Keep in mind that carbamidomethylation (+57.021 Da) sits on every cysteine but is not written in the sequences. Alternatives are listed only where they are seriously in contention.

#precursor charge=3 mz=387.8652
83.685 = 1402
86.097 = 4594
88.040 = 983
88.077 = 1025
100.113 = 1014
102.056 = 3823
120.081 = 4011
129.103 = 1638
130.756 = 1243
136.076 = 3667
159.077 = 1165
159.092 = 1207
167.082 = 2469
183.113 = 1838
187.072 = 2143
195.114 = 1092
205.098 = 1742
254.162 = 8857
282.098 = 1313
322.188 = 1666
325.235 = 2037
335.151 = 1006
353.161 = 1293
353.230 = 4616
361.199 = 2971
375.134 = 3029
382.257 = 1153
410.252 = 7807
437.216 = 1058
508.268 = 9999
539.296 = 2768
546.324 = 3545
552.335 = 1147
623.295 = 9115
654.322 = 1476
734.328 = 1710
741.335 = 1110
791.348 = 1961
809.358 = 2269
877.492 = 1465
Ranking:
1. RPVGEDFRW | 0.99
Formula: C53H76N16O14
Calculated monoisotopic mass: 1160.5727 Da
Precursor mass error: +0.9 ppm
Backbone bonds with an ion: 7 of 8
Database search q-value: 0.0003
Observed mass: 1160.574 Da
Order taken from the database: R1-P2
Peak annotations: 88.040 D immonium; 102.056 E immonium; 120.081 F immonium; 159.077 int. GE-CO; 159.092 W immonium; 187.072 int. GE; 205.098 y1; 254.162 b2; 325.235 a3; 353.230 b3; 361.199 y2; 382.257 a4; 410.252 b4; 508.268 y3; 539.296 b5; 623.295 y4; 654.322 b6; 734.328 y5-H2O; 791.348 y6-H2O; 809.358 y6

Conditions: Origin (species): Homo sapiens. No protease digestion was performed before the peptides were measured. Run on Q Exactive HF.